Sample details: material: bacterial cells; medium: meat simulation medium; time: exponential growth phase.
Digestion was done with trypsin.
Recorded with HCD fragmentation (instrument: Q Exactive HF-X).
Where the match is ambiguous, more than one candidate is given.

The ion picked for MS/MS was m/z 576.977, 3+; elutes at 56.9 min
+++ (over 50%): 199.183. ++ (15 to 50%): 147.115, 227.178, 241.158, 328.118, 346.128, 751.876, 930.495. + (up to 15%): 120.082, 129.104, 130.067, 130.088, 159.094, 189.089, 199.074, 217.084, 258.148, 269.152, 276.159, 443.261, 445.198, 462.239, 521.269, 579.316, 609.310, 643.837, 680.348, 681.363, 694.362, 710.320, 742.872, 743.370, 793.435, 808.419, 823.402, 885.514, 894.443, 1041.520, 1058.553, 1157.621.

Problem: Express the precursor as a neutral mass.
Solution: 1727.909 Da, the result of (m/z minus 1.00728) times 3.

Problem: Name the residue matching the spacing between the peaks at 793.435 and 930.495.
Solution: Here the gap is 137.060, a match for histidine (H) with its residue mass of 137.059.

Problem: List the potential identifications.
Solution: LIDTEVQHLAFWEK
Match confidence: firm

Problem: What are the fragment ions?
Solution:
120.082  immonium F
129.104  y1-18
130.088  y1-17
147.115  y1
159.094  immonium W
189.089  int(DT-28)
199.074  int(DT-18)
199.183  a2
217.084  int(DT)
227.178  b2
258.148  y2-18
276.159  y2
328.118  int(DTE-18)
346.128  int(DTE)
445.198  int(DTEV)
462.239  y3
521.269  y8-17^2
579.316  y9^2
609.310  y4
643.837  y10^2
680.348  y5
694.362  y11^2
742.872  y12-18^2
743.370  y12-17^2
751.876  y12^2
793.435  y6
808.419  y13^2
930.495  y7
1041.520  y8-17
1058.553  y8
1157.621  y9

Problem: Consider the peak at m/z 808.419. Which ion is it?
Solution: For m/z 808.419, the assignment is y13^2: the last 13 residues (IDTEVQHLAFWEK), charge 2+.